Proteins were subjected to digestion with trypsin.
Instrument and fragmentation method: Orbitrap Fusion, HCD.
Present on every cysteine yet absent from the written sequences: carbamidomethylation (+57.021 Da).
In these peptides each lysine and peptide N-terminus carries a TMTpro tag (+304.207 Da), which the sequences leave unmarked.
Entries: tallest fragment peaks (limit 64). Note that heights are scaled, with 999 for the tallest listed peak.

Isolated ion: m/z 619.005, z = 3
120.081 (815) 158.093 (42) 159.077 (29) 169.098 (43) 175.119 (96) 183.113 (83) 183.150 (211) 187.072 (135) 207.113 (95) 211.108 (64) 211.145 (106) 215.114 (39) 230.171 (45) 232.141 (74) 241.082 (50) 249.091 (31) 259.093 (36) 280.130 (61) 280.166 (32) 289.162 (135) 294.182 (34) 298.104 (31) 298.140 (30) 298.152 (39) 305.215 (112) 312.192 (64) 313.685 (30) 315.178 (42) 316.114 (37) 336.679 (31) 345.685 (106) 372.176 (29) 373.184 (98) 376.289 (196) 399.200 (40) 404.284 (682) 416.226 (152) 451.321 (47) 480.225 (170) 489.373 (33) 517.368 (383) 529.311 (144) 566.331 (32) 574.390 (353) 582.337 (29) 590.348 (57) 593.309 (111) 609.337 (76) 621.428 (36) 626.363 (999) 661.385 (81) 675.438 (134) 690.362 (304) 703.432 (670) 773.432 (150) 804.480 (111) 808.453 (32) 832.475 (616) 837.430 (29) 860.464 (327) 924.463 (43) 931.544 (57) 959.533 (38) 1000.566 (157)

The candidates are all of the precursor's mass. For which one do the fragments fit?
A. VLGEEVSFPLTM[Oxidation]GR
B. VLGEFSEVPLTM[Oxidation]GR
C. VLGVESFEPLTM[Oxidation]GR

Option A, VLGEEVSFPLTM[Oxidation]GR.

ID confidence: 0.99
Peaks accounted for: 626.363 -> y6-CH4SO, 120.081 -> Imm-F, 404.284 -> b1, 703.432 -> b4, 832.475 -> b5, 517.368 -> b2, 574.390 -> b3, 860.464 -> y8-CH4SO, 690.362 -> y6, 183.150 -> internal PL-CO, 376.289 -> a1, 480.225 -> y4, 1000.566 -> b7-H2O, 416.226 -> y4-CH4SO, 773.432 -> y7-CH4SO, 529.311 -> y5-CH4SO, 187.072 -> internal GE, 675.438 -> a4, 305.215 -> cleaved tag, 593.309 -> y5, 804.480 -> a5, 211.145 -> internal PL, 345.685 -> y6++, 175.119 -> y1, 232.141 -> y2, 312.192 -> internal PLT, 931.544 -> b6, 241.082 -> internal EE-H2O, 924.463 -> y8, 315.178 -> y3-CH4SO, 158.093 -> y1-NH3, 215.114 -> y2-NH3, 959.533 -> y9-CH4SO, 316.114 -> internal GEE, 259.093 -> internal EE, 294.182 -> internal PLT-H2O, 489.373 -> a2, 336.679 -> y6-H2O++, 249.091 -> internal TM[Oxidation], 298.104 -> internal GEE-H2O, 313.685 -> y6-CH4SO++, 159.077 -> internal GE-CO, 837.430 -> y7